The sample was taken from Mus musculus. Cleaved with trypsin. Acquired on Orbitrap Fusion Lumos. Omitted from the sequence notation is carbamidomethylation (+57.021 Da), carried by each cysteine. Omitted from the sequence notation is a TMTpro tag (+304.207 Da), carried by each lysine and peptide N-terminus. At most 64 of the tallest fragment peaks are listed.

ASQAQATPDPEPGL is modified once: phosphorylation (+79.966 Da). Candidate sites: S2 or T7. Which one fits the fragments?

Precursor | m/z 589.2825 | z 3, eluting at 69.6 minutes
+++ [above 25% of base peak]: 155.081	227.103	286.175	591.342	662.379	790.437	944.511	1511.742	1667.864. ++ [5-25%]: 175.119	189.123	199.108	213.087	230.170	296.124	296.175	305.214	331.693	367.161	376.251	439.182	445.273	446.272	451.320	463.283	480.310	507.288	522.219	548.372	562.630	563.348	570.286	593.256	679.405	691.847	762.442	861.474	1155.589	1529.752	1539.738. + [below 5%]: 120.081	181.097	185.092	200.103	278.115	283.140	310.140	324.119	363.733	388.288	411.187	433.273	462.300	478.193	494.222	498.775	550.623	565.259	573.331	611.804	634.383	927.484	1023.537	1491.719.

Take b3 at 591.342, b4 at 662.379 and b5 at 790.437: this evidence fits T7 and not S2. The answer is T7, corresponding to ASQAQAT(ph)PDPEPGL.

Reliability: 99%
Ion assignments: 189.123 [y2 +GL]; 286.175 [y3 +P]; 376.251 [b1 +A]; 463.283 [b2 +S]; 591.342 [b3 +Q]; 662.379 [b4 +A]; 790.437 [b5 +Q]; 861.474 [b6 +A]; 445.273 [b2-H2O]; 573.331 [b3-H2O]; 944.511 [b7-H3PO4]; 563.348 [a3]; 634.383 [a4]; 762.442 [a5]; 310.140 [int. PDP]; 439.182 [int. PDPE]; 593.256 [int. PDPEPG]; 305.214 [tag ion]